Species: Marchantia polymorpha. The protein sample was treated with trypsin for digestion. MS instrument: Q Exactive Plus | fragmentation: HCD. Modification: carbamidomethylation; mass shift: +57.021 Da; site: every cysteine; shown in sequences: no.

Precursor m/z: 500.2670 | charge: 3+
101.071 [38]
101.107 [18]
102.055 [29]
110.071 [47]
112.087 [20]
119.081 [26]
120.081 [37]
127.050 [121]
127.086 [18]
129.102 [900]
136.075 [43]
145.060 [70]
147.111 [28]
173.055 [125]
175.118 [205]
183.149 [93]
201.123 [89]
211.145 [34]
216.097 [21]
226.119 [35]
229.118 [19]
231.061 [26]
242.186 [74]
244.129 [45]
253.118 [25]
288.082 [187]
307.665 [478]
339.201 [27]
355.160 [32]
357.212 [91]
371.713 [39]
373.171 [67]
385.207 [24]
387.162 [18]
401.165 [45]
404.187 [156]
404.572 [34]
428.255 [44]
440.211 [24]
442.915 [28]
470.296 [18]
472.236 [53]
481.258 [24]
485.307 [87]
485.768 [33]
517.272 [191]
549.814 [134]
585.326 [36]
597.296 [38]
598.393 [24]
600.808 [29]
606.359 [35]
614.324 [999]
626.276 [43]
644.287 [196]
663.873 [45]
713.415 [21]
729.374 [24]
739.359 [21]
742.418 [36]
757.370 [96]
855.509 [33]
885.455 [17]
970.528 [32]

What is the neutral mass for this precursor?
The neutral mass is 1497.779 Da, from (m/z − 1.00728) × 3.

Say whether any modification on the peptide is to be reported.
No reportable modification.

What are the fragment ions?
- y1 +R, 175.118
- y3 +ND, 404.187
- y4 +L, 517.272
- y5 +P, 614.324
- y5²⁺, 307.665
- y6 +K, 742.418
- y6²⁺, 371.713
- y7 +L, 855.509
- y7²⁺, 428.255
- y8 +D, 970.528
- y8²⁺, 485.768
- y9²⁺ +K, 549.814
- y10²⁺ +I, 606.359
- y10³⁺, 404.572
- y11²⁺ +D, 663.873
- y11³⁺, 442.915
- y12³⁺ +D, 481.258
- b2 +GD, 173.055
- b3 +D, 288.082
- b4 +I, 401.165
- b6 +KD, 644.287
- b7 +L, 757.370
- y3-NH3, 387.162
- y5-NH3, 597.296
- b6-H2O, 626.276
- b7-H2O, 739.359
- a2, 145.060
- a4, 373.171
- a7, 729.374
- int(PL-CO), 183.149
- int(DI-CO), 201.123
- int(PL), 211.145
- int(DI), 229.118
- int(DD), 231.061
- int(IK), 242.186
- int(KD), 244.129
- int(DIK), 357.212
- int(PLND), 440.211
- int(IKDL), 470.296
- int(DDIK), 472.236
- int(KDLK), 485.307
- imm. K, 101.107
- imm. R-NH3, 112.087

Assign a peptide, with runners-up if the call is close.
#1 GDDIKDLKPLNDR - very strong, 99%